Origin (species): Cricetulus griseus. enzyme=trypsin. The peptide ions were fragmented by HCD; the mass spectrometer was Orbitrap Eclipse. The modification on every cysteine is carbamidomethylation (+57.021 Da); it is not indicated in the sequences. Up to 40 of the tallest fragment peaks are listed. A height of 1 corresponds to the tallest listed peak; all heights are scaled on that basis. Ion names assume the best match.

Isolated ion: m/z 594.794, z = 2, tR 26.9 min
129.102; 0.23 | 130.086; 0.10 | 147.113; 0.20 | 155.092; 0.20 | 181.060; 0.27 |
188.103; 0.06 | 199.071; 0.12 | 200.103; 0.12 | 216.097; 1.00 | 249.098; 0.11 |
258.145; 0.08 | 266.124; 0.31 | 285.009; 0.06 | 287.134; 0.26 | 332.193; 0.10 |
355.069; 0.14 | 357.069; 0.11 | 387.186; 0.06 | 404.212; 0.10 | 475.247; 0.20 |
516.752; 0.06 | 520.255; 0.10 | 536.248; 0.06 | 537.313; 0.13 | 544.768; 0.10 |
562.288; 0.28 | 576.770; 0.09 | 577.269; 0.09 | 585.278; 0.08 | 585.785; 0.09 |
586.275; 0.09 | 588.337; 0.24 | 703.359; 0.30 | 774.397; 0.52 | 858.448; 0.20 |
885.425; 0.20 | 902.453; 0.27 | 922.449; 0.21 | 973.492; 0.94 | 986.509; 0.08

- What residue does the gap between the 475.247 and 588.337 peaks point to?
  It works out to 113.090, which fits leucine or isoleucine (L/I) (residue mass 113.084).

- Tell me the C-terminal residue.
  K = lysine.

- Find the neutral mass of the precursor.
  1187.573 Da. Working: subtract the proton mass 1.00728 from the m/z, then multiply by 2.

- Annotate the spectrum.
  147.11 y1 +K; 404.21 y3 +QE; 475.25 y4 +A; 588.34 y5 +L; 703.36 y6 +D; 774.40 y7 +A; 902.45 y8 +Q; 973.49 y9 +A; 216.10 b2 +SQ; 287.13 b3 +A; 129.10 y1-H2O; 130.09 y1-NH3; 258.15 y2-H2O; 387.19 y3-NH3; 885.43 y8-NH3; 199.07 b2-NH3; 188.10 a2; 585.79 precursor-H2O(2+); 200.10 internal QA

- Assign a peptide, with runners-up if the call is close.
  * SQAQADLAQEK [0.99]

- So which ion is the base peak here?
  Ion b2 is the peak at m/z 216.097: the first 2 residues (SQ), charge 1+.

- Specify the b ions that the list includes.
  b2 and b3.